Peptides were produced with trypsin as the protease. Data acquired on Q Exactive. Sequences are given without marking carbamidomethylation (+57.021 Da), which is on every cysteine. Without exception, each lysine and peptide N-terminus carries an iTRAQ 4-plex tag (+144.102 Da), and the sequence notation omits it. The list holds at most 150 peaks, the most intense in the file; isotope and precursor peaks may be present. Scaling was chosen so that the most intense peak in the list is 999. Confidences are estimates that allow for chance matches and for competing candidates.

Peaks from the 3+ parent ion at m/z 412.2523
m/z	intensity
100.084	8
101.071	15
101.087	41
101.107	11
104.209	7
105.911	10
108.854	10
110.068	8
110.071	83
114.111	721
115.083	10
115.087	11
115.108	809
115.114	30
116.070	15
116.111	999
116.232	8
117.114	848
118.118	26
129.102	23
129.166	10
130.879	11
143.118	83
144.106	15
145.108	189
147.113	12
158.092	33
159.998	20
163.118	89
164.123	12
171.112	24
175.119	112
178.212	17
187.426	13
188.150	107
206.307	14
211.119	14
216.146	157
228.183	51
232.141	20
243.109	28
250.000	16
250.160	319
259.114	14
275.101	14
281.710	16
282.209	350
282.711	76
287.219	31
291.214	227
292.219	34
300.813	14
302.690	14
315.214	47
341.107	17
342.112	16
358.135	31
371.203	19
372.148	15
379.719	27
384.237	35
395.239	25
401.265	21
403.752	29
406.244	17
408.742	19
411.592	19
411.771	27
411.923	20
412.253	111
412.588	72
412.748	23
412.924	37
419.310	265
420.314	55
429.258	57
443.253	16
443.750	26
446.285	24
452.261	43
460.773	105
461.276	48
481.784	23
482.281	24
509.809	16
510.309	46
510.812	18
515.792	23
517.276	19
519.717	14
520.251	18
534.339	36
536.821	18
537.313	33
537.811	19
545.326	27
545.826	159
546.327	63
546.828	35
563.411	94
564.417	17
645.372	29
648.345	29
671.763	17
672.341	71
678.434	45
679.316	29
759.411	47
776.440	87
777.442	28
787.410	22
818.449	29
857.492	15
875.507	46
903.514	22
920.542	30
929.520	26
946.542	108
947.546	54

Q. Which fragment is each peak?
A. Q immonium at 101.071; reporter at 114.111; reporter at 115.108; reporter at 115.114; reporter at 116.111; reporter at 117.114; reporter 13C at 118.118; tag ion at 145.108; a1 at 188.150; b1 at 216.146; y2^2+ at 282.209; y2^2+ 13C at 282.711; a2 at 287.219; y1 at 291.214; y1 13C at 292.219; b2 at 315.214; int(NQD) at 358.135; y4-NH3^2+ at 395.239; a3 at 401.265; y4^2+ at 403.752; precursor^3+ at 412.253; precursor^3+ 13C at 412.588; precursor^3+ 13C2 at 412.924; b3 at 429.258; y5-NH3^2+ at 452.261; y5^2+ at 460.773; y5^2+ 13C at 461.276; y6^2+ at 510.309; y6^2+ 13C at 510.812; y2 at 563.411; y2 13C at 564.417; b5 at 672.341; y3 at 678.434; y5-NH3 at 903.514; y5 at 920.542

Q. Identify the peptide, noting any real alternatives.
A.
  AVNQDKK - 99%

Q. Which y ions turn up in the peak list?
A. y1, y2, y3, y4, y5 and y6.

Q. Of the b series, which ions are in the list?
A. b1, b2, b3 and b5.

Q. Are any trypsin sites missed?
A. 1 found, after K6.

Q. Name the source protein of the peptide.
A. Sarcoplasmic/endoplasmic reticulum calcium ATPase 1 (Atp2a1, Q8R429), residues 199 to 205; number of other genes with the same peptide: 2.